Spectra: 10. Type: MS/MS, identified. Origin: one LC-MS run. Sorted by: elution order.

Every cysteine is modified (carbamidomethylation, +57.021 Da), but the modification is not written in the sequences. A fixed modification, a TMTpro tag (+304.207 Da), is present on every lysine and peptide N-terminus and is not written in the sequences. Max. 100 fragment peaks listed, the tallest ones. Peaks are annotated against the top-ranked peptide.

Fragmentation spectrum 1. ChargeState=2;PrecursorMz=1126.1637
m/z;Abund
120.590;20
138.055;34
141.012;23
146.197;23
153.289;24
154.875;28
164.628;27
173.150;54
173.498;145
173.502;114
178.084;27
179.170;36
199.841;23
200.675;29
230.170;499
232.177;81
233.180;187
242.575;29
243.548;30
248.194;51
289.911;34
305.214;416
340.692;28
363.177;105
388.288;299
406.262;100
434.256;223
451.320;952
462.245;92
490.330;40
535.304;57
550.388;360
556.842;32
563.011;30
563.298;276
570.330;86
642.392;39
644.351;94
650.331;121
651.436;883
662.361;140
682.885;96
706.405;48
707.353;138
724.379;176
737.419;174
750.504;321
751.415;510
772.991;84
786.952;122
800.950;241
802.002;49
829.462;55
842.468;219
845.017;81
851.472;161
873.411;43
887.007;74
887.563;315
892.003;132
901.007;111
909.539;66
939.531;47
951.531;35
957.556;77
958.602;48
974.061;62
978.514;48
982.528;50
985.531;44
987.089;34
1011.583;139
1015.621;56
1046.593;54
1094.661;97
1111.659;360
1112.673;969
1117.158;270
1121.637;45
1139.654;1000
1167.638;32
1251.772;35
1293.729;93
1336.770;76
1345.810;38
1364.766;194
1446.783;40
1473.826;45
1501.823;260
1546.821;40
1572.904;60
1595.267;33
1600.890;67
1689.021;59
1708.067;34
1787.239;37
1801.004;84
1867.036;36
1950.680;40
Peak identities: {"y1": 451.320, "y2": 550.388, "y3": 651.436, "y4": 750.504, "y5": 887.563, "y6": 958.602, "y7": 1015.621, "y8": 1112.673, "y8^2": 556.842, "y9^2": 772.991, "y11": 1689.021, "y11^2": 845.017, "y12^2": 909.539, "b1": 434.256, "b2": 563.298, "b3": 650.331, "b4": 707.353, "b5": 1139.654, "b7": 1293.729, "b8": 1364.766, "b8^2": 682.885, "b9": 1501.823, "b9^2": 751.415, "b10": 1600.890, "b10^2": 800.950, "b11^2": 851.472, "b12": 1801.004, "b12^2": 901.007, "y8-H2O": 1094.661, "b5-H2O": 1121.637, "b11-H2O^2": 842.468, "b12-H2O^2": 892.003, "a1": 406.262, "a2": 535.304, "a5": 1111.659, "a8": 1336.770, "a9": 1473.826, "a10": 1572.904, "parent-H2O^2": 1117.158, "int. PGAH": 363.177, "int. PGAHV": 462.245, "int. GK": 490.330, "int. ESGK": 706.405, "tag ion": 305.214}
ID: EESGKPGAHVTVK
Estimated confidence: 0.99
Modifications: only the fixed ones
Order taken from the database: none

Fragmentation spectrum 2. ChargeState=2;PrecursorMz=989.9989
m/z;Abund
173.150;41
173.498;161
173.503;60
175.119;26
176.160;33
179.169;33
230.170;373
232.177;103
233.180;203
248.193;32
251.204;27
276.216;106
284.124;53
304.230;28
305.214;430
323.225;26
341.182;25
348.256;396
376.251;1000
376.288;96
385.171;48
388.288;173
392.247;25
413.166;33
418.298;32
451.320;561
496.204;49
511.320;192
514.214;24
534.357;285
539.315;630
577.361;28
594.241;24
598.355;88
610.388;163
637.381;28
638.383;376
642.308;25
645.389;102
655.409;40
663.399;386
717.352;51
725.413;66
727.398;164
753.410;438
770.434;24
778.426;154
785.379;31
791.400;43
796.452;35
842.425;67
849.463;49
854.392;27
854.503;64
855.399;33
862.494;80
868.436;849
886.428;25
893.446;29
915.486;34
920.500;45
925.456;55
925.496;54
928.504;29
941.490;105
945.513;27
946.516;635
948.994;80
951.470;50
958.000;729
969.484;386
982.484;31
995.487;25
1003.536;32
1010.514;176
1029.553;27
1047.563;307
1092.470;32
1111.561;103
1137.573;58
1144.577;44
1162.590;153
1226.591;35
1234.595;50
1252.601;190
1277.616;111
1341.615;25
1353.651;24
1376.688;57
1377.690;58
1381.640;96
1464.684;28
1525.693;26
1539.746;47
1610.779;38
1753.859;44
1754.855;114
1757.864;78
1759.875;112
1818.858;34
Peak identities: {"y1": 451.320, "y2": 598.355, "y3": 727.398, "y4": 842.425, "y6": 1010.514, "y7": 1111.561, "y8": 1226.591, "y9": 1341.615, "b1": 376.251, "b2": 539.315, "b3": 638.383, "b4": 753.410, "b5": 868.436, "b6": 969.484, "b8": 1137.573, "b9": 1252.601, "b10": 1381.640, "y2-CH4SO": 534.357, "y3-CH4SO": 663.399, "y4-CH4SO": 778.426, "y5-CH4SO": 849.463, "y6-CH4SO": 946.516, "y7-CH4SO": 1047.563, "y8-CH4SO": 1162.590, "y9-CH4SO": 1277.616, "y10-CH4SO": 1376.688, "y11-CH4SO": 1539.746, "b6-H2O": 951.470, "b9-H2O": 1234.595, "b11-CH4SO": 1464.684, "a1": 348.256, "a2": 511.320, "a3": 610.388, "a4": 725.413, "a6": 941.490, "a10": 1353.651, "parent-CH4SO^2": 958.000, "int. PAD": 284.124, "int. DTPA": 385.171, "int. PADE": 413.166, "tag ion": 305.214, "y10-CH4SO+i": 1377.690}
ID: AYVDDTPADEM[Oxidation]K
Estimated confidence: 0.99
Modifications: oxidation on M11
Order taken from the database: P7-A8

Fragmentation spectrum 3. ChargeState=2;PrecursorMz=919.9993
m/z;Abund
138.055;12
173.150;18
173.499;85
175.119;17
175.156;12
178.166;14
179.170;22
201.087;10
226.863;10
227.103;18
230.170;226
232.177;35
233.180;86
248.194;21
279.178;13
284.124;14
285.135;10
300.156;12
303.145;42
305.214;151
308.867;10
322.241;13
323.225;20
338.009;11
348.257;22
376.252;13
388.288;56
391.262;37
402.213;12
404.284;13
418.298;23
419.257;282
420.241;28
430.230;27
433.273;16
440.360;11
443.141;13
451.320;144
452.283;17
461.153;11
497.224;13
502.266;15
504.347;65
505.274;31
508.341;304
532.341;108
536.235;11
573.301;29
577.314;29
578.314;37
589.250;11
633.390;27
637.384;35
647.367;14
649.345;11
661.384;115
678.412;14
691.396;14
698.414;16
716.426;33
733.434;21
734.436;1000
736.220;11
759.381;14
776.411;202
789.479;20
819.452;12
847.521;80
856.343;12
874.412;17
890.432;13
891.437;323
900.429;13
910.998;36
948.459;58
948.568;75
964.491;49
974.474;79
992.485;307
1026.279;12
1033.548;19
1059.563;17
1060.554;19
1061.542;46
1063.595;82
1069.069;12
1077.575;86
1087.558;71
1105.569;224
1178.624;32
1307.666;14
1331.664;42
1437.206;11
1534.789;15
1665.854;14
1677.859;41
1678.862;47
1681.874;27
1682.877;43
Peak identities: {"y1": 451.320, "y2": 508.341, "y3": 637.384, "y4": 734.436, "y5": 847.521, "y6": 948.568, "y7": 1063.595, "y8": 1178.624, "y9": 1307.666, "b1": 419.257, "b2": 532.341, "b3": 661.384, "b4": 776.411, "b5": 891.437, "b6": 992.485, "b7": 1105.569, "b9": 1331.664, "y4-H2O": 716.426, "b4-NH3": 759.381, "b5-NH3": 874.412, "b6-H2O": 974.474, "b7-H2O": 1087.558, "a1": 391.262, "a2": 504.347, "a3": 633.390, "a6": 964.491, "a7": 1077.575, "parent-H2O^2": 910.998, "int. PE": 227.103, "int. PEG": 284.124, "int. EDDT": 461.153, "tag ion": 305.214}
ID: NLEDDTLPEGK
Estimated confidence: 0.99
Modifications: only the fixed ones
Order taken from the database: none

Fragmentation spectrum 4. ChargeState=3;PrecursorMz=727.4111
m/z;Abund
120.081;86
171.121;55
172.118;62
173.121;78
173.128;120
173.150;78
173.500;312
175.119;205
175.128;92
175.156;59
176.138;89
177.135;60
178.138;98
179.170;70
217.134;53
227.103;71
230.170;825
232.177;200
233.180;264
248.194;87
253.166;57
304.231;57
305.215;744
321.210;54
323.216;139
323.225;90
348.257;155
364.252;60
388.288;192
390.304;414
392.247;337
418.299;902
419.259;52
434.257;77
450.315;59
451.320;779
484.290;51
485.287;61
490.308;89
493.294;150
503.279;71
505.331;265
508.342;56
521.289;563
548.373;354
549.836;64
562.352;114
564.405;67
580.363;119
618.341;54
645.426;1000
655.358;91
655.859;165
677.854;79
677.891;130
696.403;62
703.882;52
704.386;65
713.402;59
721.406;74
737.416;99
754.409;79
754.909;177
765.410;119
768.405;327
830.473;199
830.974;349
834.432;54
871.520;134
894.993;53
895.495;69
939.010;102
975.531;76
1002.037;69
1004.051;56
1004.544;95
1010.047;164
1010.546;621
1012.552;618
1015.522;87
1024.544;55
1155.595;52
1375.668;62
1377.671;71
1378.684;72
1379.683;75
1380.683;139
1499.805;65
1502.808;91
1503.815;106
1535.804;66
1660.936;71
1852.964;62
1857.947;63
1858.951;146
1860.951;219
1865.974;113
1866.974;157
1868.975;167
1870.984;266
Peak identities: {"y1": 451.320, "y2": 548.373, "y3": 645.426, "y3^2": 323.216, "y5": 871.520, "y12^2": 830.473, "y13^2": 894.993, "b1": 392.247, "b2": 521.289, "b3": 618.341, "b4": 765.410, "b9^2": 655.358, "b10^2": 703.882, "b11": 1535.804, "b11^2": 768.405, "b2-H2O": 503.279, "b5-H2O": 834.432, "a1": 364.252, "a2": 493.294, "a4": 737.416, "parent-H2O^3": 721.406, "imm. F": 120.081, "tag ion": 305.215, "b10^2+i": 704.386, "y12^2+i": 830.974, "y13^2+i": 895.495}
ID: SEPFSTSLRPEPPK
Estimated confidence: 0.99
Modifications: only the fixed ones
Order taken from the database: S5-R9

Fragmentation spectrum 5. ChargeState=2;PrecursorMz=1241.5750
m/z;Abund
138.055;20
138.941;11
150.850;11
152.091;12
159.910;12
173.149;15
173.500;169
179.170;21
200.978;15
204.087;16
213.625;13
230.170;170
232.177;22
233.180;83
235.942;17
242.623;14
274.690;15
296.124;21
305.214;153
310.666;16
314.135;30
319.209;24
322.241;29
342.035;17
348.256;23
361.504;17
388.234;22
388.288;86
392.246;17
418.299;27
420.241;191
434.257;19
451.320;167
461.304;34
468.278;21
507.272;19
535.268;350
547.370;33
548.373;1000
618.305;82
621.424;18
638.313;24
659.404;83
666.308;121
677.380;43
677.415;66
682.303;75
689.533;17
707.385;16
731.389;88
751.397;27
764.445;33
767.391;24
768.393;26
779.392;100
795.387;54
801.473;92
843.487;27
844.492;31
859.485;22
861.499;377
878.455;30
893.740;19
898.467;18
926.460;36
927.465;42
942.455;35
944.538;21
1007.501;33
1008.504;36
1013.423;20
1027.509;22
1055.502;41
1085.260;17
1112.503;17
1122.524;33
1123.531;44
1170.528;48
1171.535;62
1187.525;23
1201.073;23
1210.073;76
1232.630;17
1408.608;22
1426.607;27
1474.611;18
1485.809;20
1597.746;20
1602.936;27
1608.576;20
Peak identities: {"y1": 451.320, "y2": 548.373, "y3": 677.415, "y4": 764.445, "y5": 861.499, "b1": 420.241, "b2": 535.268, "b3": 666.308, "b4": 779.392, "b5": 926.460, "b6": 1055.502, "b7": 1170.528, "b10": 1474.611, "y3-H2O": 659.404, "y5-H2O": 843.487, "y6-CH4SO": 944.538, "a1": 392.246, "a2": 507.272, "a3": 638.313, "a4": 751.397, "a5": 898.467, "a6": 1027.509, "int. PSE-H2O": 296.124, "int. PSE": 314.135, "tag ion": 305.214, "b5+i": 927.465, "b7+i": 1171.535}
ID: DDMIFEDCGSM[Oxidation]PSEPK
Estimated confidence: 0.99
Modifications: oxidation on M11
Order taken from the database: C8-S10

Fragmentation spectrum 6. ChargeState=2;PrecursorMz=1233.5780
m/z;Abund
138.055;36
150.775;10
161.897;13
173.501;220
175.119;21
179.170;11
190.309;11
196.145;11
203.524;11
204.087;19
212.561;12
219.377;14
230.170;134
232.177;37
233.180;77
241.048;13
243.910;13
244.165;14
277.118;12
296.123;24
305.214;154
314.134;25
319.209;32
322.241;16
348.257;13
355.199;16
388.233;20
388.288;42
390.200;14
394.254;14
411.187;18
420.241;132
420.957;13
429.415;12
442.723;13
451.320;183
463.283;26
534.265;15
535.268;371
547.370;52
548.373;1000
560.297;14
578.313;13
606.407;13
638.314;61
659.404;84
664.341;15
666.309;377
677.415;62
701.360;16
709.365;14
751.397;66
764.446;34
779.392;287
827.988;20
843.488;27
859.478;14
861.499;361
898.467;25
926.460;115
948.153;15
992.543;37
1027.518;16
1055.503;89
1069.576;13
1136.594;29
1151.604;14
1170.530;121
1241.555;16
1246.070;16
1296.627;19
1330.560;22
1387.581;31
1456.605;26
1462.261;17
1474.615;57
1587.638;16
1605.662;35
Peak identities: {"y1": 451.320, "y2": 548.373, "y3": 677.415, "y4": 764.446, "y5": 861.499, "y6": 992.543, "y8": 1136.594, "y9": 1296.627, "b1": 420.241, "b2": 535.268, "b3": 666.309, "b4": 779.392, "b5": 926.460, "b6": 1055.503, "b7": 1170.530, "b8": 1330.560, "b9": 1387.581, "b10": 1474.615, "b11": 1605.662, "y3-H2O": 659.404, "y5-H2O": 843.488, "b10-H2O": 1456.605, "b11-H2O": 1587.638, "a3": 638.314, "a4": 751.397, "a5": 898.467, "int. FE": 277.118, "int. PSE-H2O": 296.123, "int. PSE": 314.134, "int. IFE": 390.200, "int. PSEP": 411.187, "tag ion": 305.214}
ID: DDMIFEDCGSMPSEPK
Estimated confidence: 0.99
Modifications: only the fixed ones
Order taken from the database: none

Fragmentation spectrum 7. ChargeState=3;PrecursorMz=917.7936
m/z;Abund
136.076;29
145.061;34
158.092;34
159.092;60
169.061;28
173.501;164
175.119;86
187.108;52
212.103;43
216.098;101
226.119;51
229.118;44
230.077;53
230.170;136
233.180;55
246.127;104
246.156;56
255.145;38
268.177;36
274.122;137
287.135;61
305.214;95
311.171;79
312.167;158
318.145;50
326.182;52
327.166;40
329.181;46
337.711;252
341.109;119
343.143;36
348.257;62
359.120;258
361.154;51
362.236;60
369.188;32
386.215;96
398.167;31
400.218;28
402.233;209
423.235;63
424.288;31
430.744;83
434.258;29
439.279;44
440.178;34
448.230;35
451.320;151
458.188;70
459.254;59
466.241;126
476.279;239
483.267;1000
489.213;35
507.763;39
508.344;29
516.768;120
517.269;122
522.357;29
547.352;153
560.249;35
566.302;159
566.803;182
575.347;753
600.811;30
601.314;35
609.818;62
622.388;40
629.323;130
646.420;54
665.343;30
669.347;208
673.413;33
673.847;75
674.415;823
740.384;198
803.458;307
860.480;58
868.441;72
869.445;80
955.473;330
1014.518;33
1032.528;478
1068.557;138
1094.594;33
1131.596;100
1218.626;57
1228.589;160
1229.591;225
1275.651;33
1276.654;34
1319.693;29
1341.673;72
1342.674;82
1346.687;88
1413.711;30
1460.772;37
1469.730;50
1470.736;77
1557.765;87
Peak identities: {"y1": 175.119, "y2": 246.156, "b1": 362.236, "b2": 476.279, "b3": 575.347, "b4": 674.415, "b5": 803.458, "b6": 860.480, "b8": 1032.528, "b9": 1131.596, "b10": 1218.626, "b11": 1275.651, "b12": 1346.687, "y1-NH3": 158.092, "y4-CH4SO": 386.215, "y5-CH4SO": 483.267, "y6-CH4SO": 669.347, "y7-CH4SO": 740.384, "y8-CH4SO": 868.441, "y9-CH4SO": 955.473, "y10-CH4SO": 1068.557, "y11-CH4SO": 1228.589, "y12-CH4SO": 1341.673, "y14-CH4SO": 1469.730, "b2-NH3": 459.254, "b8-H2O": 1014.518, "a3": 547.352, "a4": 646.420, "int. SGA": 216.098, "int. GGD": 230.077, "int. SQA": 287.135, "int. ISQ-H2O": 311.171, "int. ISQ": 329.181, "int. CIS-H2O": 343.143, "int. EGGD": 359.120, "int. CIS": 361.154, "int. ISQA": 400.218, "int. CISQ": 489.213, "imm. W": 159.092, "tag ion": 305.214, "y8-CH4SO+i": 869.445, "y11-CH4SO+i": 1229.591, "b11+i": 1276.654, "y12-CH4SO+i": 1342.674, "y14-CH4SO+i": 1470.736}
ID: GNVVEGGDVSGALCISQAWPGM[Oxidation]AR
Estimated confidence: 0.90
Modifications: oxidation on M22
Order taken from the database: G7-D8, L13-M22

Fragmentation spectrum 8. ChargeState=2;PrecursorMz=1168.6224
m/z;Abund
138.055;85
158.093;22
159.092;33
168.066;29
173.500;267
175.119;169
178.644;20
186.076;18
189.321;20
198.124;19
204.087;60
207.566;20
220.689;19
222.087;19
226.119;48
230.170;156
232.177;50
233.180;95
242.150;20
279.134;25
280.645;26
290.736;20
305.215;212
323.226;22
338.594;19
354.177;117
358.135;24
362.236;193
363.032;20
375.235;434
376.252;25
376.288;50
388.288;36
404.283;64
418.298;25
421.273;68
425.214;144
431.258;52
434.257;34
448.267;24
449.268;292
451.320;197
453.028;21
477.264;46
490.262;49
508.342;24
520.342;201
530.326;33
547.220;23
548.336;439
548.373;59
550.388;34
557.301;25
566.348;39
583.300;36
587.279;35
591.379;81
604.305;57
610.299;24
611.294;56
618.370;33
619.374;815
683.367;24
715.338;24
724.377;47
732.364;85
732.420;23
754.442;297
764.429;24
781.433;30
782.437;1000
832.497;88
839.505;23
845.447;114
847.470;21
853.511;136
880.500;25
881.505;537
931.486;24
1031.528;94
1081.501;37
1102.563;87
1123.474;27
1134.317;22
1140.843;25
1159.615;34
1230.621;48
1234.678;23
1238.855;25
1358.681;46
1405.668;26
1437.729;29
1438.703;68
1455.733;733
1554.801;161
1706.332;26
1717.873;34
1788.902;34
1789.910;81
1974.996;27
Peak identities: {"y1": 175.119, "y3": 375.235, "y4": 490.262, "y5": 604.305, "y6": 732.364, "y7": 845.447, "y8": 1031.528, "y9": 1102.563, "y10": 1230.621, "y11": 1358.681, "y12": 1455.733, "y13": 1554.801, "y14": 1717.873, "y15": 1788.902, "y17": 1974.996, "b1": 362.236, "b2": 449.268, "b3": 548.336, "b4": 619.374, "b5": 782.437, "b6": 881.505, "b9": 1234.678, "y1-NH3": 158.093, "y5-NH3": 587.279, "y6-NH3": 715.338, "y12-H2O": 1437.729, "y12-NH3": 1438.703, "b2-H2O": 431.258, "b3-H2O": 530.326, "b5-H2O": 764.429, "a2": 421.273, "a3": 520.342, "a4": 591.379, "a5": 754.442, "a6": 853.511, "parent-H2O^2": 1159.615, "int. PQ-CO": 198.124, "int. PQ": 226.119, "int. IQ": 242.150, "int. PQQ": 354.177, "int. QND": 358.135, "int. PQQA": 425.214, "int. PQQAW": 611.294, "int. PQQAWI": 724.377, "imm. W": 159.092, "tag ion": 305.215}
ID: GSVAYVPQQAWIQNDSLR
Estimated confidence: 0.99
Modifications: only the fixed ones
Order taken from the database: S16-L17

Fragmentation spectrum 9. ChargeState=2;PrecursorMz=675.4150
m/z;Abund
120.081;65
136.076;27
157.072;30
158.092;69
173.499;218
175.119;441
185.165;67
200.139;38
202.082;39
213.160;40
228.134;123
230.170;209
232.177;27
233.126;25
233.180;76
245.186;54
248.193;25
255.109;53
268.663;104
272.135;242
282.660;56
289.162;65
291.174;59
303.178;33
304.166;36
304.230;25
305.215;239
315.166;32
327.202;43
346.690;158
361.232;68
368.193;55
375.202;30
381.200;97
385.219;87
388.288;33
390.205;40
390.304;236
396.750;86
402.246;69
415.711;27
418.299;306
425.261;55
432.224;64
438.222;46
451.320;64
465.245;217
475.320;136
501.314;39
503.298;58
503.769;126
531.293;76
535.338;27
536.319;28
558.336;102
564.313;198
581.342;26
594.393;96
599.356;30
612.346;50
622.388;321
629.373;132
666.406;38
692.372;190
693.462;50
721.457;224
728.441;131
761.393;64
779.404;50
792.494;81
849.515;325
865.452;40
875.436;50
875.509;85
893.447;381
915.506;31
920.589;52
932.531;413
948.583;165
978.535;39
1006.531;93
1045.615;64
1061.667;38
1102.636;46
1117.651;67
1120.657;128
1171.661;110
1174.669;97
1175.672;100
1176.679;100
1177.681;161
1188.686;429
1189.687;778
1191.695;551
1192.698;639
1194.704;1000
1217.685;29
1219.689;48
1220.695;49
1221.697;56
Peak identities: {"y1": 175.119, "y2": 289.162, "y3": 402.246, "y4": 501.314, "y5": 558.336, "y6": 629.373, "y7": 728.441, "y8": 875.509, "y9": 932.531, "b1": 418.299, "b2": 475.320, "b3": 622.388, "b4": 721.457, "b5": 792.494, "b6": 849.515, "b7": 948.583, "b8": 1061.667, "y1-NH3": 158.092, "y2-NH3": 272.135, "y3-NH3": 385.219, "y6-NH3": 612.346, "y9-NH3": 915.506, "a1": 390.304, "a3": 594.393, "a4": 693.462, "a7": 920.589, "parent-H2O^2": 666.406, "int. VAG": 228.134, "int. GFV": 304.166, "int. VIN": 327.202, "int. GFVA": 375.202, "imm. F": 120.081, "tag ion": 305.215}
ID: LGFVAGVINR
Estimated confidence: 0.99
Modifications: only the fixed ones
Order taken from the database: none

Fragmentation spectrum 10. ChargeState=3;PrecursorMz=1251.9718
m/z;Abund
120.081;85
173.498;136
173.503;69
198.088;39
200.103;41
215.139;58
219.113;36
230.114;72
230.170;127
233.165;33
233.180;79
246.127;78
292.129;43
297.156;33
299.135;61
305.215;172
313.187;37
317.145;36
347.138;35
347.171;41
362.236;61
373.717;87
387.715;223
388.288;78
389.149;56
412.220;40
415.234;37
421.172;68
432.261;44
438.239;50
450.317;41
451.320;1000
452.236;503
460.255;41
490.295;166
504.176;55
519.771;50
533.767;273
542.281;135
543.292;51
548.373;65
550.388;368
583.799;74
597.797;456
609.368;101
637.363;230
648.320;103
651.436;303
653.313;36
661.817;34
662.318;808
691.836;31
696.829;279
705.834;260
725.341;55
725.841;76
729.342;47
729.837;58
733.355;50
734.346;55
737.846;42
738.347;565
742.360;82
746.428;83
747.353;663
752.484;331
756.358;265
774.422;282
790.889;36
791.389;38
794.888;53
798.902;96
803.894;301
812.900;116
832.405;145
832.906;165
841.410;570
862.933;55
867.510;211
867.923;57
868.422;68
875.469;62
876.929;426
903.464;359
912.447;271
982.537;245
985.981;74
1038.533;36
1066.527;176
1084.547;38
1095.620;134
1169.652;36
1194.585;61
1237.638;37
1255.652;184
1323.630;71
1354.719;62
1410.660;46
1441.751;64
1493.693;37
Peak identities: {"y1": 451.320, "y2": 550.388, "y3": 651.436, "y4": 752.484, "y5": 867.510, "y6": 982.537, "y7": 1095.620, "y8": 1255.652, "y9": 1354.719, "y10": 1441.751, "b1": 362.236, "b2": 490.295, "b3": 637.363, "b4": 774.422, "b4^2": 387.715, "b5": 903.464, "b5^2": 452.236, "b6": 1066.527, "b6^2": 533.767, "b7": 1194.585, "b7^2": 597.797, "b8": 1323.630, "b8^2": 662.318, "b9": 1410.660, "b9^2": 705.834, "b10^2": 756.358, "b11^2": 812.900, "b12^2": 841.410, "b13^2": 876.929, "b14^2": 912.447, "b15^2": 985.981, "y8-H2O": 1237.638, "b8-H2O^2": 653.313, "b9-H2O^2": 696.829, "b10-H2O": 1493.693, "b10-H2O^2": 747.353, "b11-H2O^2": 803.894, "b12-H2O^2": 832.405, "b13-H2O^2": 867.923, "b13-NH3^2": 868.422, "a3": 609.368, "a4": 746.428, "a5": 875.469, "a6": 1038.533, "int. GAA": 200.103, "int. TI": 215.139, "int. AF": 219.113, "int. TQ": 230.114, "int. YQ": 292.129, "int. TQS-H2O": 299.135, "int. IGAA": 313.187, "int. TQS": 317.145, "int. SVC": 347.138, "int. GAAF": 347.171, "int. CLD": 389.149, "int. EYQ": 421.172, "int. CLDD": 504.176, "imm. F": 120.081, "tag ion": 305.215, "b12-H2O^2+i": 832.906}
ID: GQFHEYQESTIGAAFLTQSVCLDDTTVK
Estimated confidence: 0.99
Modifications: only the fixed ones
Order taken from the database: L16-Q18

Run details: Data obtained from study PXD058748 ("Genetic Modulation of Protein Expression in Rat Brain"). Sample: Rattus norvegicus. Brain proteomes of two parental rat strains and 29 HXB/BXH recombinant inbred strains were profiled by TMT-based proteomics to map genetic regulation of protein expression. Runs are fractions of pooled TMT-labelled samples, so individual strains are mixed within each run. The sample: material: whole brain. Protease for the digest: trypsin. Data were collected with HCD fragmentation on Orbitrap Fusion.